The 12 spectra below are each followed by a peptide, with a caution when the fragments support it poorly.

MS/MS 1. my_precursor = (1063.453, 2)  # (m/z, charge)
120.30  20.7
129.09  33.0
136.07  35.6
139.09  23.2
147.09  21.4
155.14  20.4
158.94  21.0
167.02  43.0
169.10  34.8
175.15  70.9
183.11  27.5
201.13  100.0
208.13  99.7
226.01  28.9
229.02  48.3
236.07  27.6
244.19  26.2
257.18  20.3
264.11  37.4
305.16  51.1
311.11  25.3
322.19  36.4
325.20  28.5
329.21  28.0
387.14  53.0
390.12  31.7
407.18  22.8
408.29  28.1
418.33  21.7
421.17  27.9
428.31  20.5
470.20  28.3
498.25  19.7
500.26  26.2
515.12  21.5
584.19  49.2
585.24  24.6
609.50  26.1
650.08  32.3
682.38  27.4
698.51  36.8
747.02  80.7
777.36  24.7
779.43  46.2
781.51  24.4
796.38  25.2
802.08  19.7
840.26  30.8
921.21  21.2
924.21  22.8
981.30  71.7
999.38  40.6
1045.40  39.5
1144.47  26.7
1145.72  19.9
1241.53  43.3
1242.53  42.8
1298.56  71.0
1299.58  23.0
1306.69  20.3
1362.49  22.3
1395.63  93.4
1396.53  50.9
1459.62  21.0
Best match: DLSSS[Phospho]PPGPYGQEM[Oxidation]YVFR (weak); alternatively DLSS[Phospho]SPPGPYGQEM[Oxidation]YVFR (very weak); alternatively DLS[Phospho]SSPPGPYGQEM[Oxidation]YVFR (very weak)
These differ only in where the modification sits.
Protein match: 5'-AMP-activated protein kinase subunit beta-2 (Prkab2, Q6PAM0)
Ions assigned for the first candidate: y1 at 175.15 | y2 at 322.19 | y3 at 421.17 | y4 at 584.19 | y8 at 1045.40 | y11 at 1362.49 | y12 at 1459.62 | b2 at 229.02 | b13 at 1395.63 | a2 at 201.13 | immonium F at 120.30 | immonium Y at 136.07 | y4 13C at 585.24 | b13 13C at 1396.53

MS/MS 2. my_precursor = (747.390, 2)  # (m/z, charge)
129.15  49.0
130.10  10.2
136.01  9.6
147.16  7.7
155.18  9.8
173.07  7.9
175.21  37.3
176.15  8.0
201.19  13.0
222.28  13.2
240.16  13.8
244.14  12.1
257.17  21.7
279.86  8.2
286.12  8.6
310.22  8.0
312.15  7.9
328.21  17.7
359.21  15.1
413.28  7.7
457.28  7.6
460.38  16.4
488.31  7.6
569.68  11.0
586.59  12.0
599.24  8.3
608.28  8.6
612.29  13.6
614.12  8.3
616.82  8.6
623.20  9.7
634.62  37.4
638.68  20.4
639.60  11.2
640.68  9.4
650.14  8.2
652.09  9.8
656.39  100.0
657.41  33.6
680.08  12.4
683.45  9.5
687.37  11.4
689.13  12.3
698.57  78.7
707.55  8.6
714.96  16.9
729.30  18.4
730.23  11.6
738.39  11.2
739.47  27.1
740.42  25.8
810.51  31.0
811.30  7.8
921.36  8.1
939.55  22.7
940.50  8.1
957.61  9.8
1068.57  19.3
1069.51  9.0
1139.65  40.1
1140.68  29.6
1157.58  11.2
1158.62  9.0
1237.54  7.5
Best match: KKAEEAT[Phospho]PVTALR (very strong)
Theoretical neutral mass: 1492.7651 Da; Cleavages seen: 8 of 12; Protein match: Band 4.1-like protein 3 (Epb41l3, Q9WV92); Stretches of unproven order: E5-T7, P8-V9, A11-L12
Ions assigned: y1 at 175.21 | y3 at 359.21 | y4 at 460.38 | y6 at 656.39 | y11 at 1237.54 | y12^2 at 683.45 | b2 at 257.17 | b3 at 328.21 | b4 at 457.28 | y7-H3PO4 at 739.47 | y8-H3PO4 at 810.51 | y9-H3PO4 at 939.55 | y10-H3PO4 at 1068.57 | y11-H3PO4 at 1139.65 | y12-H3PO4^2 at 634.62 | b2-NH3 at 240.16 | b3-H2O at 310.22 | p-H3PO4^2 at 698.57 | p-H2O^2 at 738.39 | y9-H3PO4 13C at 940.50 | y10-H3PO4 13C at 1069.51 | y11-H3PO4 13C at 1140.68

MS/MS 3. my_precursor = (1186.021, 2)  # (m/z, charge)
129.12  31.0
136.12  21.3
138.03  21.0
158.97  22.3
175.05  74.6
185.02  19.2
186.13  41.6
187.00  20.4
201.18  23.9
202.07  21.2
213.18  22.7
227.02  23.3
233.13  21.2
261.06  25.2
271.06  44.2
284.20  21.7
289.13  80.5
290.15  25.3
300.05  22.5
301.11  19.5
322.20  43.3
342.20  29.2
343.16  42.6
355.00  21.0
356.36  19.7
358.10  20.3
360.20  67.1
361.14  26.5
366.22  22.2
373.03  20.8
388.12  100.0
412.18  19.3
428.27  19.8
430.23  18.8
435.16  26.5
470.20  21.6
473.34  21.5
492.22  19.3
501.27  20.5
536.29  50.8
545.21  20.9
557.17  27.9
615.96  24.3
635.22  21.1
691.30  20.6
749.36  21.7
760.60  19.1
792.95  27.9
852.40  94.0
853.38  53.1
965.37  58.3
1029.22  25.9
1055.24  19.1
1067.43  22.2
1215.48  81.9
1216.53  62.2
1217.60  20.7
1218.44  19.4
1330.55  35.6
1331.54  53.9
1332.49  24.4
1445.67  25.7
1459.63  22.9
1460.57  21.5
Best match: no confident match

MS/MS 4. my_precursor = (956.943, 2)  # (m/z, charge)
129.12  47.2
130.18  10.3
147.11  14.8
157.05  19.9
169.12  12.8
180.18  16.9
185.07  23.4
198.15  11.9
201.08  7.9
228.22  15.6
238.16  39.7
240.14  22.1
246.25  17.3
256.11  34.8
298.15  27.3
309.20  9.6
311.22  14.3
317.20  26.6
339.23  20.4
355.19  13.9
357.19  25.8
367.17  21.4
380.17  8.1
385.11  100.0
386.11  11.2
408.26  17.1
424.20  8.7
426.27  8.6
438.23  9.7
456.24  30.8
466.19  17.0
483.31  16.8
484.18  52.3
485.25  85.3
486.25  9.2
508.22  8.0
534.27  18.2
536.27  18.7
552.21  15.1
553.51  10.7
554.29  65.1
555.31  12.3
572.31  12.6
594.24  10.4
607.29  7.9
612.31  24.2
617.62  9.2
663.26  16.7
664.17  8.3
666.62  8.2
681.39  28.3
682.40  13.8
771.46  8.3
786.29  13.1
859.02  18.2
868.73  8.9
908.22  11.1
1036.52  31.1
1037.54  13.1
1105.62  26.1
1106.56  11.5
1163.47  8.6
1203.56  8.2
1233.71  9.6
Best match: SPAEVKS[Phospho]PGEAKS[Phospho]PAAVK (very strong)
Theoretical neutral mass: 1911.8744 Da; Cleavages seen: 9 of 17; Protein match: Neurofilament heavy polypeptide (Nefh, P19246); Stretches of unproven order: S1-P2, S7-S13, P14-A15
Ions assigned: y1 at 147.11 | y2 at 246.25 | y3 at 317.20 | y5 at 485.25 | b2 at 185.07 | b3 at 256.11 | b4 at 385.11 | b5 at 484.18 | b6 at 612.31 | y1-H2O at 129.12 | y6-H3PO4 at 554.29 | y11-H3PO4 at 1036.52 | y12-H3PO4 at 1203.56 | b3-H2O at 238.16 | b4-H2O at 367.17 | b5-H2O at 466.19 | b6-H2O at 594.24 | b7-H3PO4 at 681.39 | a2 at 157.05 | a4 at 357.19 | a5 at 456.24 | y2-H2O or a3 at 228.22 | p-H3PO4^2 at 908.22 | b4 13C at 386.11 | y5 13C at 486.25 | y6-H3PO4 13C at 555.31

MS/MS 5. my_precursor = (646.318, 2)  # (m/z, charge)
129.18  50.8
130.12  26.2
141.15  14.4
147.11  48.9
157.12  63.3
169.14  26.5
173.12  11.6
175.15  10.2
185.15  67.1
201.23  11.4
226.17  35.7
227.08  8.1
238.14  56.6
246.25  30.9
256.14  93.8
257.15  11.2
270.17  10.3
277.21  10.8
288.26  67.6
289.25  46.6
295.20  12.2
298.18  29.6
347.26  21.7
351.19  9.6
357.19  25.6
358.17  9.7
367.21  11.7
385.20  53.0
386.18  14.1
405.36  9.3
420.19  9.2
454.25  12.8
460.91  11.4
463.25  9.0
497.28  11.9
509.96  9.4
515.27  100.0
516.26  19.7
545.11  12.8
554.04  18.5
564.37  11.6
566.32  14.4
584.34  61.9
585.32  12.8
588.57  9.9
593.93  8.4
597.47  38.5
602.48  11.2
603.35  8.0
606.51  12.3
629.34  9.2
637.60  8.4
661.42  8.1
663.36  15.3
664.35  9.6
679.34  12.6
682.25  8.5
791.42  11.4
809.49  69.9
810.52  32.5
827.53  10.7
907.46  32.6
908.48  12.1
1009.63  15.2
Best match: SPAEPKS[Phospho]PATVK (very strong)
Theoretical neutral mass: 1290.6221 Da; Cleavages seen: 8 of 11; Protein match: Neurofilament heavy polypeptide (Nefh, P19246); Stretches of unproven order: S1-P2, P5-K6, P8-A9
Ions assigned: y1 at 147.11 | y2 at 246.25 | y3 at 347.26 | y5 at 515.27 | y6 at 682.25 | y8 at 907.46 | b2 at 185.15 | b3 at 256.14 | b4 at 385.20 | y1-H2O at 129.18 | y6-H3PO4 at 584.34 | y8-H3PO4 at 809.49 | y10-H3PO4 at 1009.63 | b3-H2O at 238.14 | b4-H2O at 367.21 | b7-H3PO4 at 679.34 | a2 at 157.12 | a4 at 357.19 | a5 or y8^2 at 454.25 | p-H3PO4^2 at 597.47 | p-H2O^2 at 637.60 | b4 13C at 386.18 | y5 13C at 516.26 | y6-H3PO4 13C at 585.32 | y8 13C at 908.48

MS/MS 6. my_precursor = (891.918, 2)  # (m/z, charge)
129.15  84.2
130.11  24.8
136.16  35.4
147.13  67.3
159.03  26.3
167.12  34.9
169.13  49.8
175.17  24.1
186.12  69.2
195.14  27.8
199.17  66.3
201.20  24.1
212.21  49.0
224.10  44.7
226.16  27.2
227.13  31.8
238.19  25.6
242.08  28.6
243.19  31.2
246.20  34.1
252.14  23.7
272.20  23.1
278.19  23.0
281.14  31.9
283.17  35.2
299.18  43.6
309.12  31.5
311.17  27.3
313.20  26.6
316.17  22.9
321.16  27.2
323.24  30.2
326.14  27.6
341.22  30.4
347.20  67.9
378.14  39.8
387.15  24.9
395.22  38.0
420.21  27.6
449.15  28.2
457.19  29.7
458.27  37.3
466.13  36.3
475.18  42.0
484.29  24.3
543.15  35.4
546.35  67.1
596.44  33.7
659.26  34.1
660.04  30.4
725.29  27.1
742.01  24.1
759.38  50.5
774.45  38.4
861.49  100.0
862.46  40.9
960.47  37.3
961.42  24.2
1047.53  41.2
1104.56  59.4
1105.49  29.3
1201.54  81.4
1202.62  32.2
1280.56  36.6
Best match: GQGTAS[Phospho]PGSVSDLAQTVK (moderate); alternatively GQGT[Phospho]ASPGSVSDLAQTVK (very weak)
These differ only in where the modification sits.
Protein match: Adenylate cyclase type 9 (Adcy9, P51830)
Ions assigned for the first candidate: y1 at 147.13 | y2 at 246.20 | y3 at 347.20 | y4 at 475.18 | y5 at 546.35 | y6 at 659.26 | y7 at 774.45 | y8 at 861.49 | y9 at 960.47 | y10 at 1047.53 | y11 at 1104.56 | y12 at 1201.54 | b2 at 186.12 | b3 at 243.19 | y1-H2O at 129.15 | y4-H2O at 457.19 | b3-NH3 at 226.16 | b4-H2O at 326.14 | b6-H3PO4 at 484.29 | b9-H3PO4 at 725.29 | a4 at 316.17 | a5 at 387.15 | y8 13C at 862.46 | y9 13C at 961.42 | y11 13C at 1105.49 | y12 13C at 1202.62

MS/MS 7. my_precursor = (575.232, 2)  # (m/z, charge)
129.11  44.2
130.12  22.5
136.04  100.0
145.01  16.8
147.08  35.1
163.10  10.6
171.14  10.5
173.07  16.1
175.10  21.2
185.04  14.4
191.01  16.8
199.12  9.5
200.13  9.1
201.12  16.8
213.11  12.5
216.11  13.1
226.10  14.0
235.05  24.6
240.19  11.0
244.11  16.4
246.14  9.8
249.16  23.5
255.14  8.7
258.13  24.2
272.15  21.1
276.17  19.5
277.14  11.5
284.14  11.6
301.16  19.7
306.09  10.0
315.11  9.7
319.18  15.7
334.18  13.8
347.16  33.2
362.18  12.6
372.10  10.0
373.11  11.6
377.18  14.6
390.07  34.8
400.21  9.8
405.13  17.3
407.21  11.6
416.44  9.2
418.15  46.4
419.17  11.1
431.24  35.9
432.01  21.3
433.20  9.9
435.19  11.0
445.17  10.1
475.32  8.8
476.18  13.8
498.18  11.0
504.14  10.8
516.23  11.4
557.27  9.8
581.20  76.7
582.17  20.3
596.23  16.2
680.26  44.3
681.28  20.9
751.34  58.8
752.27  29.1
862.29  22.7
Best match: CS[Phospho]QAVYAAEK (very strong)
Theoretical neutral mass: 1148.4573 Da; Cleavages seen: 7 of 9; Protein match: Cysteine and glycine-rich protein 1 (Csrp1, P97315); Stretches of unproven order: C1-Q3
Ions assigned: y1 at 147.08 | y2 at 276.17 | y3 at 347.16 | y4 at 418.15 | y5 at 581.20 | y6 at 680.26 | y7 at 751.34 | y1-H2O at 129.11 | y2-H2O at 258.13 | y4-H2O at 400.21 | b2-H3PO4 at 173.07 | b4-H3PO4 at 372.10 | immonium Y at 136.04 | y4 13C at 419.17 | y5 13C at 582.17 | y6 13C at 681.28 | y7 13C at 752.27

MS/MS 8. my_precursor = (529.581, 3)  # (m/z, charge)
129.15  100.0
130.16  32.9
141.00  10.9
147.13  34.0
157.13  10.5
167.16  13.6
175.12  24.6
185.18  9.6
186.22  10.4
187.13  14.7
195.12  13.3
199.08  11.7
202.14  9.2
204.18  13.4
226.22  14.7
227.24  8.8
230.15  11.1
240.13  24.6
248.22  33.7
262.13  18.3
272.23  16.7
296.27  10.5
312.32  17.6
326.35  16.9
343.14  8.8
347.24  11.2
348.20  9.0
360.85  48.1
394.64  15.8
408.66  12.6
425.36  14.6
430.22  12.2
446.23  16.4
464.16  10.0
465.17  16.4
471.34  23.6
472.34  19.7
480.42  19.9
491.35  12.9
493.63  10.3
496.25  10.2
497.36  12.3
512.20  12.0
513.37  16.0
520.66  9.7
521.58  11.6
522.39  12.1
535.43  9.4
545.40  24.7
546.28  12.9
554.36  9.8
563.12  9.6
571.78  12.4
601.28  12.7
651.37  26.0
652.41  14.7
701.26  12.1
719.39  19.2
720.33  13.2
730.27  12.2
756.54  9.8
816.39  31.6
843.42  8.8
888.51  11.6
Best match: KGEDS[Phospho]SDDKVVVTK (weak); alternatively KGEDSS[Phospho]DDKVVVTK (weak)
These differ only in where the modification sits.
Protein match: Neurofilament medium polypeptide (Nefm, P08553)
Ions assigned for the first candidate: y1 at 147.13 | y2 at 248.22 | y3 at 347.24 | y4 at 446.23 | y5 at 545.40 | b2 at 186.22 | b4 at 430.22 | y1-H2O at 129.15 | y2-H2O at 230.15 | b8-H3PO4 at 816.39 | y12^2 or b7-H3PO4 at 701.26

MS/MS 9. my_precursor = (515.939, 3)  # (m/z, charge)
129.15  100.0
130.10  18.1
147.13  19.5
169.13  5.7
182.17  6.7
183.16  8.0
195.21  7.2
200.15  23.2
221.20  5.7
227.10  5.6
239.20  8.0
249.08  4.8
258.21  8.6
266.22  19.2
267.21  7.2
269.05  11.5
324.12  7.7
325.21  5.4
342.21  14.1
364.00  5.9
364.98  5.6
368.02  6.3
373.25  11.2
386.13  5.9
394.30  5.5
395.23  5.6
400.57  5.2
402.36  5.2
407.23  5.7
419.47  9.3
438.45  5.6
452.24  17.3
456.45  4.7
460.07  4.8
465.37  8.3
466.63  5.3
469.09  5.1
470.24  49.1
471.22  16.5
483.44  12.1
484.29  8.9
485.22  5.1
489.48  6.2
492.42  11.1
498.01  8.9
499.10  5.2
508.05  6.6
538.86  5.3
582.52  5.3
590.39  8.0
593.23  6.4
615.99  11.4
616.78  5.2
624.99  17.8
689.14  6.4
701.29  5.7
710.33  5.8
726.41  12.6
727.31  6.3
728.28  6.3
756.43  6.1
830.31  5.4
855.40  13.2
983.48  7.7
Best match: AKS[Phospho]PVKEGAKPPEK (very strong)
Theoretical neutral mass: 1544.7964 Da; Cleavages seen: 8 of 13; Protein match: Neurofilament heavy polypeptide (Nefh, P19246); Stretches of unproven order: A1-K2, P4-V5, G8-K10, P12-E13
Ions assigned: y1 at 147.13 | y3 at 373.25 | y4 at 470.24 | y7 at 726.41 | y8 at 855.40 | y9 at 983.48 | y11^2 at 590.39 | b2 at 200.15 | y1-H2O at 129.15 | y2-H2O at 258.21 | y4-H2O at 452.24 | y8-H2O^2 at 419.47 | y12-H3PO4^2 at 624.99 | y13-H3PO4^2 at 689.14 | b2-H2O at 182.17 | b2-NH3 at 183.16 | b5-H3PO4 at 465.37 | y9^2 or y13^3 at 492.42 | y4 13C at 471.22 | y7 13C at 727.31

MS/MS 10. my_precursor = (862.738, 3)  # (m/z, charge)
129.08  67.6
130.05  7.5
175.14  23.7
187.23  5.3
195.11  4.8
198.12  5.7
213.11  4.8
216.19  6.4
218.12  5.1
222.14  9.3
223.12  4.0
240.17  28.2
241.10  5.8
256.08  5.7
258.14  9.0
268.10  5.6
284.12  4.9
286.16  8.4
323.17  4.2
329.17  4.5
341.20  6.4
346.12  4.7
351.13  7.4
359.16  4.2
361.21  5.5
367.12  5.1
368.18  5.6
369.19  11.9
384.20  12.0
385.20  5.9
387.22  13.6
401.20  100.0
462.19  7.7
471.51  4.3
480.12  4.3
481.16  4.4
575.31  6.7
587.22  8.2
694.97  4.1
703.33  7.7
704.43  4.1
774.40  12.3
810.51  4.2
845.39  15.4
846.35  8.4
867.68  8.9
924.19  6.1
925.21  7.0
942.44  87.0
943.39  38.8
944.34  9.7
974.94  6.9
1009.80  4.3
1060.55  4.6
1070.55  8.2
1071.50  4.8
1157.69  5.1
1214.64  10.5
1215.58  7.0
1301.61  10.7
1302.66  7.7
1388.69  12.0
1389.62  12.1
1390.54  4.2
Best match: EKET[Phospho]ATLNCQSSGSKPAAQLTWR (moderate); alternatively EKETAT[Phospho]LNCQSSGSKPAAQLTWR (very weak)
These differ only in where the modification sits.
Protein match: Cell adhesion molecule 3 (Cadm3, Q99N28)
Ions assigned for the first candidate: y1 at 175.14 | y2 at 361.21 | y3 at 462.19 | y4 at 575.31 | y5 at 703.33 | y6 at 774.40 | y7 at 845.39 | y8 at 942.44 | y9 at 1070.55 | y11 at 1214.64 | y12 at 1301.61 | y13 at 1388.69 | y13^2 at 694.97 | y15^2 at 810.51 | y16^2 at 867.68 | y17^2 at 924.19 | y18^2 at 974.94 | b2 at 258.14 | b3 at 387.22 | b2-H2O at 240.17 | b3-H2O at 369.19 | a3 at 359.16 | y5 13C at 704.43 | y7 13C at 846.35 | y8 13C at 943.39 | y9 13C at 1071.50 | y11 13C at 1215.58 | y12 13C at 1302.66 | y13 13C at 1389.62

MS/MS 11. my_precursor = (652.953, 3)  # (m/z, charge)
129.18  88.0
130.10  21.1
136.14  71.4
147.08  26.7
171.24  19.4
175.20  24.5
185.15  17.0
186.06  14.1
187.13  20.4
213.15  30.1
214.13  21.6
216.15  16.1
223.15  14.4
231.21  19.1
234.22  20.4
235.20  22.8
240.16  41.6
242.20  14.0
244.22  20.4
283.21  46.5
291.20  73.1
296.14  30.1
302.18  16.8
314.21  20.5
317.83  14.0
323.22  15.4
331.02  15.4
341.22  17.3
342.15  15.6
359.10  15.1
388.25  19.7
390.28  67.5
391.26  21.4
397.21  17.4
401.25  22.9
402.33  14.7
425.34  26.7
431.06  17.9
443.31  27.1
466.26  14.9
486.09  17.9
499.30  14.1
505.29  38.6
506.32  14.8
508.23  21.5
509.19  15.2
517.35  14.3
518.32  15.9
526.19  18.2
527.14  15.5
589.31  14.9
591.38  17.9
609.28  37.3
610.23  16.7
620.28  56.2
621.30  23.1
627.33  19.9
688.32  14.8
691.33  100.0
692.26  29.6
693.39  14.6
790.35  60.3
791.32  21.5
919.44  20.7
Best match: EKGQTT[Phospho]PDTEVADDVGSK (moderate); alternatively EKGQT[Phospho]TPDTEVADDVGSK (very weak); alternatively EKGQTTPDT[Phospho]EVADDVGSK (very weak)
These differ only in where the modification sits.
Protein match: Dystrophin-related protein 2 (Drp2, Q05AA6)
Ions assigned for the first candidate: y1 at 147.08 | y2 at 234.22 | y3 at 291.20 | y4 at 390.28 | y5 at 505.29 | y7 at 691.33 | y8 at 790.35 | y9 at 919.44 | b4 at 443.31 | y1-H2O at 129.18 | y2-H2O at 216.15 | b2-H2O at 240.16 | b6-H3PO4 at 627.33 | b6-H3PO4^2 at 314.21 | y4 13C at 391.26 | y5 13C at 506.32 | y7 13C at 692.26 | y8 13C at 791.32

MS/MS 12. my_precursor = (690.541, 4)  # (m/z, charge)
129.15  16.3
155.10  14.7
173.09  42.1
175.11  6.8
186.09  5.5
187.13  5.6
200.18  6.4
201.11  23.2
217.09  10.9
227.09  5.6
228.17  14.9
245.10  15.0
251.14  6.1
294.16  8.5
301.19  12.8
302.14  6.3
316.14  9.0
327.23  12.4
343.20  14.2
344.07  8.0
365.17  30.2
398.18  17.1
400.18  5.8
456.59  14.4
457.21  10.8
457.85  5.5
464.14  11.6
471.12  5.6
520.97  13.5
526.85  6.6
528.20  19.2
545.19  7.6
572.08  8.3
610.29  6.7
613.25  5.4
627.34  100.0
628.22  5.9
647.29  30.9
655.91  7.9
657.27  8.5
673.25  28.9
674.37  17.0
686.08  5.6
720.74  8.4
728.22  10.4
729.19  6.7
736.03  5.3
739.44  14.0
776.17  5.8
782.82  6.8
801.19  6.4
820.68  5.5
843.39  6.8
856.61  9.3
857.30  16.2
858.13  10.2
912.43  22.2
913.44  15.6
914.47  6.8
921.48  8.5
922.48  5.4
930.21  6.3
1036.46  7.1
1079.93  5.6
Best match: unknown

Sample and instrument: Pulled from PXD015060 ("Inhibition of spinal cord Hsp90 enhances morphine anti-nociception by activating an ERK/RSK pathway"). The sample comes from Mus musculus. The study asks how inhibiting Hsp90 in the spinal cord changes mu-opioid receptor signaling and morphine pain relief in mice. For proteomics, spinal cord lysates from mice treated intrathecally with the Hsp90 inhibitor 17-AAG or with vehicle (3 mice each) were compared by label-free quantitative proteomics. MS/MS acquired on Orbitrap Fusion Lumos. Fragment masses are of low resolution, good to about 0.5 m/z.